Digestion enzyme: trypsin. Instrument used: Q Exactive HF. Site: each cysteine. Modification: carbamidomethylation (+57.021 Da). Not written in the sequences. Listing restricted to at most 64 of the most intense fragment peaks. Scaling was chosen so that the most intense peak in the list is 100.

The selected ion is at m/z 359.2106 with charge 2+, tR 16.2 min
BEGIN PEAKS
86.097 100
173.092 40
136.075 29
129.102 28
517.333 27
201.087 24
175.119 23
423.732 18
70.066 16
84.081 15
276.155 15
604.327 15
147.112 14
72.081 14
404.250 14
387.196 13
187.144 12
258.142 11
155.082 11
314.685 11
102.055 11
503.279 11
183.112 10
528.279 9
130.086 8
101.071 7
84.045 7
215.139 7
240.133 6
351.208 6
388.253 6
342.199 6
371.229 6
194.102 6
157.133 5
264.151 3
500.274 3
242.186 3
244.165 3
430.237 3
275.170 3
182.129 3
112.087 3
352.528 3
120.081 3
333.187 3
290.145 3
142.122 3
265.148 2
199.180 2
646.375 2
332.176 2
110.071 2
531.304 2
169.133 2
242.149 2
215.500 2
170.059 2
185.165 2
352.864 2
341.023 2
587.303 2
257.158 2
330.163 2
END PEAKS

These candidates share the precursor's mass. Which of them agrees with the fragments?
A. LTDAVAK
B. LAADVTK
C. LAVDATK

A fits best. b and y ions matched in the spectrum: 7 for A, 2 for B and 2 for C.

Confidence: very likely, 95%
Peak assignments: Imm-V (72.08), Imm-K-NH3 (84.08), Imm-L/I (86.10), y1-H2O+ (129.10), y1-NH3+ (130.09), y1+ (147.11), a2+ (187.14), b2+ (215.14), int(AVA) (242.15), b3+ (330.16), y4-NH3+ (371.23), y4+ (388.25), b5+ (500.27), y5+ (503.28), y6-NH3+ (587.30), y6+ (604.33)